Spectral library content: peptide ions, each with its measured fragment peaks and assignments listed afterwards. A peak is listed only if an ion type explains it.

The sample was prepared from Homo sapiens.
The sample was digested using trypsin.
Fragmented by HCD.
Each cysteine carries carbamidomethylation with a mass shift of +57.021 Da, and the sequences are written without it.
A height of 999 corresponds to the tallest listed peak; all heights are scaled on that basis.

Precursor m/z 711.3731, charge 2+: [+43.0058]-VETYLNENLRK
{129.102, 81} = y1-H2O
{130.086, 45} = y1-NH3
{136.076, 371} = imm Y
{143.082, 524} = b1
{147.113, 90} = y1
{203.103, 81} = int. ET-CO
{213.087, 109} = int. ET-H2O
{231.097, 77} = int. ET
{237.123, 259} = int. TY-CO
{249.160, 86} = int. YL-CO
{265.119, 113} = int. TY
{272.124, 409} = b2
{277.155, 43} = int. YL
{303.214, 71} = y2
{345.177, 39} = a3
{355.161, 505} = b3-H2O
{358.138, 58} = int. NEN
{373.172, 270} = b3
{376.150, 73} = int. ETY-H2O
{387.217, 37} = y6²⁺
{394.161, 49} = int. ETY
{416.298, 54} = y3
{443.759, 126} = y7²⁺
{513.315, 57} = y4-NH3
{518.224, 167} = b4-H2O
{525.290, 105} = y8²⁺
{530.341, 233} = y4
{566.810, 37} = y9-H2O²⁺
{575.815, 91} = y9²⁺
{631.330, 41} = y10-H2O²⁺
{640.334, 56} = y10²⁺
{641.373, 46} = y5-H2O
{659.383, 219} = y5
{756.399, 235} = y6-NH3
{773.426, 953} = y6
{868.500, 41} = y7-H2O
{869.485, 147} = y7-NH3
{886.510, 999} = y7
{1032.548, 82} = y8-NH3
{1049.574, 604} = y8
{1132.609, 38} = y9-H2O
{1133.605, 85} = y9-NH3
{1150.622, 456} = y9
{1261.649, 72} = y10-H2O
{1279.666, 258} = y10
Match probability: 99%